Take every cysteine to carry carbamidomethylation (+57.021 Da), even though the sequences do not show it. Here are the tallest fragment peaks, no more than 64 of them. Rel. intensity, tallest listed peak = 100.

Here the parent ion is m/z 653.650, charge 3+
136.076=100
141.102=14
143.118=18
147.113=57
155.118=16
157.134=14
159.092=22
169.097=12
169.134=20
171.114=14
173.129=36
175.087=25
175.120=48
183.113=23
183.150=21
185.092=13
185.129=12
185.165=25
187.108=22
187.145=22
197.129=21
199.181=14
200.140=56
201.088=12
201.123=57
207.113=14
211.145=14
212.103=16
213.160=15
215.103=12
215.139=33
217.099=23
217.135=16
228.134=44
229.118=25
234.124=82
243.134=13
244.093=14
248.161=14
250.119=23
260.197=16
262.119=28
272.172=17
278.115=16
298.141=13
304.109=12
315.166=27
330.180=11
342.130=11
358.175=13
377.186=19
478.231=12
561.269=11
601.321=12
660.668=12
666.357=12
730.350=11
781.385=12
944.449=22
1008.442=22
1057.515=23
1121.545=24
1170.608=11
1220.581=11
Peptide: NFSLNYVIYDEGHM[Oxidation]LK
Conf.: 99%
Mods: oxidation on M14
Formula: C89H131N21O27S
Calculated monoisotopic mass: 1957.9244 Da
Matched intensity: 32%
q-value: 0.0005
Protein: SWI/SNF-related matrix-associated actin-dependent regulator of chromatin subfamily A containing DEAD/H box 1 homolog (smrd-1, G5EDG2)
Position in protein: 516-531
Precursor neutral mass: 1957.928 Da
Peak annotations: 136.08 imm Y, 147.11 y1, 234.12 a2, 260.20 y2, 262.12 b2, 315.17 internal-SLN, 478.23 internal-SLNY, 561.27 y9++, 601.32 y5, 666.36 y6-CH4SO, 730.35 y6, 781.39 y7-CH4SO, 944.45 y8-CH4SO, 1008.44 y8, 1121.55 y9, 1220.58 y10

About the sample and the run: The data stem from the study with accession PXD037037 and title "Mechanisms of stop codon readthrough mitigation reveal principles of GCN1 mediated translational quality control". Species in the dataset: Caenorhabditis elegans and Homo sapiens. The protease here was trypsin. How were the spectra acquired? On Q Exactive HF, using HCD.